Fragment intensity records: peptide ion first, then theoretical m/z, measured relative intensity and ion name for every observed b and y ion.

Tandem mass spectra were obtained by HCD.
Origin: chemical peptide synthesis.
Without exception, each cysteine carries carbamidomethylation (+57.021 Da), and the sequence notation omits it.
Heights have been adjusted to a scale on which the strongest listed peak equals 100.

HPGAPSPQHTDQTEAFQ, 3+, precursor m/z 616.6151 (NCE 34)
peak 147.076 I=100.0 y1
peak 235.119 I=70.0 b2
peak 274.135 I=15.0 b6++
peak 292.140 I=3.0 b3
peak 294.145 I=33.0 y2
peak 363.178 I=11.0 b4
peak 365.182 I=1.0 y3
peak 455.220 I=3.0 b9++
peak 505.744 I=3.0 b10++
peak 547.262 I=6.0 b6
peak 563.257 I=8.0 b11++
peak 627.286 I=13.0 b12++
peak 651.291 I=3.0 y11++
peak 677.810 I=9.0 b13++
peak 742.332 I=17.0 b14++
peak 743.334 I=3.0 y13++
peak 772.374 I=9.0 b8
peak 777.850 I=12.0 b15++
peak 778.852 I=2.0 y14++
peak 909.433 I=5.0 b9
peak 1010.480 I=2.0 b10
peak 1125.507 I=1.0 b11

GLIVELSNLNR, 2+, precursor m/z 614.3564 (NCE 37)
peak 171.113 I=29.0 b2
peak 175.119 I=23.0 y1
peak 284.197 I=41.0 b3
peak 289.162 I=12.0 y2
peak 383.265 I=5.0 b4
peak 402.246 I=10.0 y3
peak 512.308 I=2.0 b5
peak 516.289 I=21.0 y4
peak 603.321 I=58.0 y5
peak 716.405 I=64.0 y6
peak 845.448 I=100.0 y7
peak 944.516 I=96.0 y8
peak 1057.600 I=12.0 y9

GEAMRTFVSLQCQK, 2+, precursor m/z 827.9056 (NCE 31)
peak 147.113 I=33.3 y1
peak 187.071 I=11.1 b2
peak 258.108 I=22.2 b3
peak 275.171 I=33.3 y2
peak 435.202 I=88.9 y3
peak 545.250 I=33.3 b5
peak 563.261 I=22.2 y4
peak 676.345 I=11.1 y5
peak 690.824 I=11.1 b12++
peak 734.874 I=44.4 y12++
peak 763.377 I=55.6 y6
peak 793.366 I=33.3 b7
peak 862.445 I=11.1 y7
peak 892.435 I=77.8 b8
peak 979.467 I=44.4 b9
peak 1092.551 I=66.7 b10
peak 1110.561 I=11.1 y9
peak 1220.609 I=100.0 b11
peak 1380.640 I=22.2 b12
peak 1508.698 I=11.1 b13

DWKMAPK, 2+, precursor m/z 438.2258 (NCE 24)
peak 147.113 I=10.0 y1
peak 244.166 I=28.0 y2
peak 287.673 I=3.0 y5++
peak 302.114 I=15.0 b2
peak 315.203 I=8.0 y3
peak 380.712 I=100.0 y6++
peak 430.208 I=9.0 b3
peak 446.243 I=30.0 y4
peak 561.249 I=4.0 b4
peak 574.338 I=61.0 y5
peak 632.286 I=16.0 b5
peak 729.339 I=3.0 b6
peak 760.417 I=2.0 y6

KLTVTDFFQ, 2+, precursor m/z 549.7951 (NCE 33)
peak 147.076 I=100.0 y1
peak 242.186 I=4.0 b2
peak 294.145 I=25.0 y2
peak 343.234 I=4.0 b3
peak 442.302 I=6.0 b4
peak 543.350 I=3.0 b5
peak 658.377 I=16.0 b6
peak 805.445 I=29.0 b7
peak 952.514 I=11.0 b8

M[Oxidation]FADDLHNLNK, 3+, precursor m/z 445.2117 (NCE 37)
peak 147.113 I=92.9 y1
peak 261.156 I=100.0 y2
peak 295.111 I=18.4 b2
peak 313.174 I=89.8 y5++
peak 366.148 I=5.1 b3
peak 369.716 I=29.6 y6++
peak 374.240 I=27.5 y3
peak 423.676 I=1.0 b7++
peak 427.230 I=14.3 y7++
peak 484.743 I=22.4 y8++
peak 488.283 I=90.8 y4
peak 520.262 I=12.2 y9++
peak 625.342 I=59.2 y5
peak 709.286 I=15.3 b6
peak 738.426 I=10.2 y6
peak 853.453 I=7.1 y7
peak 968.480 I=5.1 y8
peak 1039.517 I=3.1 y9

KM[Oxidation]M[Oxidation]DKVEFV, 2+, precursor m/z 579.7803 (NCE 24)
peak 118.086 I=7.0 y1
peak 265.155 I=48.0 y2
peak 276.138 I=3.0 b2
peak 394.197 I=10.0 y3
peak 447.707 I=27.0 b7++
peak 521.241 I=100.0 b8++
peak 538.200 I=5.0 b4
peak 621.361 I=5.0 y5
peak 666.295 I=6.0 b5
peak 765.363 I=17.0 b6
peak 883.423 I=9.0 y7
peak 894.406 I=41.0 b7
peak 1030.458 I=26.0 y8

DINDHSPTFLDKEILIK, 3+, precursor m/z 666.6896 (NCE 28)
peak 147.113 I=100.0 y1
peak 229.118 I=50.9 b2
peak 260.197 I=41.8 y2
peak 343.161 I=12.7 b3
peak 372.255 I=30.9 y6++
peak 373.281 I=18.2 y3
peak 429.768 I=18.2 y7++
peak 440.693 I=5.5 b8++
peak 458.188 I=12.7 b4
peak 486.310 I=21.8 y8++
peak 486.365 I=14.5 y4
peak 514.228 I=9.1 b9++
peak 559.845 I=20.0 y9++
peak 570.770 I=1.8 b10++
peak 595.247 I=21.8 b5
peak 610.368 I=3.6 y10++
peak 615.408 I=30.9 y5
peak 658.895 I=25.5 y11++
peak 682.279 I=41.8 b6
peak 692.331 I=5.5 b12++
peak 702.411 I=50.9 y12++
peak 743.503 I=30.9 y6
peak 756.852 I=56.4 b13++
peak 770.940 I=52.8 y13++
peak 813.394 I=56.4 b14++
peak 828.454 I=36.4 y14++
peak 858.529 I=83.6 y7
peak 869.936 I=47.3 b15++
peak 880.380 I=47.3 b8
peak 885.475 I=94.6 y15++
peak 926.478 I=18.2 b16++
peak 971.614 I=30.9 y8
peak 1027.448 I=54.5 b9
peak 1118.682 I=10.9 y9
peak 1140.532 I=25.5 b10
peak 1255.559 I=27.3 b11
peak 1316.782 I=16.4 y11
peak 1403.814 I=1.8 y12

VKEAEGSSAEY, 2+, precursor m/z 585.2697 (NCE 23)
peak 182.081 I=100.0 y1
peak 228.171 I=9.0 b2
peak 311.124 I=15.0 y2
peak 382.161 I=3.0 y3
peak 428.250 I=6.0 b4
peak 430.211 I=2.0 b9++
peak 469.193 I=5.0 y4
peak 494.733 I=11.0 b10++
peak 556.225 I=1.0 y5
peak 557.293 I=13.0 b5
peak 613.246 I=7.0 y6
peak 701.346 I=6.0 b7
peak 742.289 I=3.0 y7
peak 788.378 I=4.0 b8
peak 859.416 I=12.0 b9
peak 942.369 I=1.0 y9
peak 988.458 I=17.0 b10

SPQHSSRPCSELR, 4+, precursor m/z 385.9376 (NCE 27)
peak 175.119 I=7.0 y1
peak 185.092 I=3.0 b2
peak 225.608 I=5.0 b4++
peak 288.203 I=26.0 y2
peak 381.184 I=3.0 y6++
peak 410.200 I=20.0 y10+++
peak 417.246 I=4.0 y3
peak 452.886 I=4.0 y11+++
peak 456.210 I=11.0 b12+++
peak 459.235 I=3.0 y7++
peak 485.237 I=100.0 y12+++
peak 502.751 I=18.0 y8++
peak 504.278 I=4.0 y4
peak 519.233 I=3.0 b9++
peak 546.267 I=68.0 y9++
peak 614.796 I=97.0 y10++
peak 678.826 I=23.0 y11++
peak 683.812 I=4.0 b12++
peak 761.361 I=7.0 y6

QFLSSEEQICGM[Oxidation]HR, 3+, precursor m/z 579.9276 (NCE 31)
peak 175.119 I=16.0 y1
peak 276.134 I=9.0 b2
peak 312.178 I=11.0 y2
peak 338.636 I=14.0 y5++
peak 389.218 I=8.0 b3
peak 395.178 I=4.0 y6++
peak 459.213 I=17.0 y3
peak 516.235 I=36.0 y4
peak 523.729 I=9.0 y8++
peak 588.250 I=11.0 y9++
peak 631.766 I=37.0 y10++
peak 675.282 I=80.0 y11++
peak 676.265 I=100.0 y5
peak 731.824 I=29.0 y12++
peak 789.349 I=40.0 y6
peak 805.359 I=4.0 y13++
peak 917.408 I=14.0 y7
peak 1046.451 I=8.0 y8